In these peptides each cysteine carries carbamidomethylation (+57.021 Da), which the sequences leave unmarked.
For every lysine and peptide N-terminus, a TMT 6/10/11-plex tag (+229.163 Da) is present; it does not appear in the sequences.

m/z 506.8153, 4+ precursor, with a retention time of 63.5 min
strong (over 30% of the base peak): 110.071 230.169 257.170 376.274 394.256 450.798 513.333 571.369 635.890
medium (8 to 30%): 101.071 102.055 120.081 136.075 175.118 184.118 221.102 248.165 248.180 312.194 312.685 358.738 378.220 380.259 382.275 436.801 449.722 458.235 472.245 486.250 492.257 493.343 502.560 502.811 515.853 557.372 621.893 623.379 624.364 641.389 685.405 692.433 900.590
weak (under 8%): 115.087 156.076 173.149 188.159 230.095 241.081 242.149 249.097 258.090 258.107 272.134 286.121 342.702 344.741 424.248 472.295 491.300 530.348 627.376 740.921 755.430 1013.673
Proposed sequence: KEALIQELQHK [0.99]
Mods: only the fixed ones
Calculated mass: 2023.2398 Da
Mass error: -3.8 ppm
Backbone bonds with an ion: 9 of 10
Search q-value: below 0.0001
Protein: Kinesin-like protein KIF15 (Kif15, Q6P9L6)
Residues: 1096-1106
Observed mass: 2023.232 Da
Matched peaks: 450.80: b4++, 376.27: y1, 230.17: whole tag, 635.89: b7++, 571.37: b6++, 110.07: H immonium, 513.33: y2, 257.17: y2++, 394.26: b3++, 101.07: Q immonium, 624.36: y3-NH3, 358.74: b2++, 312.69: y3-NH3++, 102.06: E immonium, 502.81: precursor-NH3++++ M+1, 502.56: precursor-NH3++++, 641.39: y3, 623.38: y3-H2O, 692.43: b8++, 900.59: b4, 1013.67: b5, 242.15: internal-IQ, 258.11: internal-QE, 627.38: b7-NH3++

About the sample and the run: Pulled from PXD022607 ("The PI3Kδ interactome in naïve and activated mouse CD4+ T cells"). Species: Mus musculus. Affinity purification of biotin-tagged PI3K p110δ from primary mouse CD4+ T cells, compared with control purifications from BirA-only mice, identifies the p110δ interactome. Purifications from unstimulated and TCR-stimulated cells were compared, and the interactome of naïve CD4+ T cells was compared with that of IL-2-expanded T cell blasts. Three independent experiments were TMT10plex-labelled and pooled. Sample details: material: CD4+ T cell blasts; extract: streptavidin affinity purification; mixed: p110δ-AviTag vs control pull-down, unstimulated vs TCR-stimulated. The proteins underwent trypsin digestion. Spectra were recorded on Q Exactive Plus using HCD fragmentation.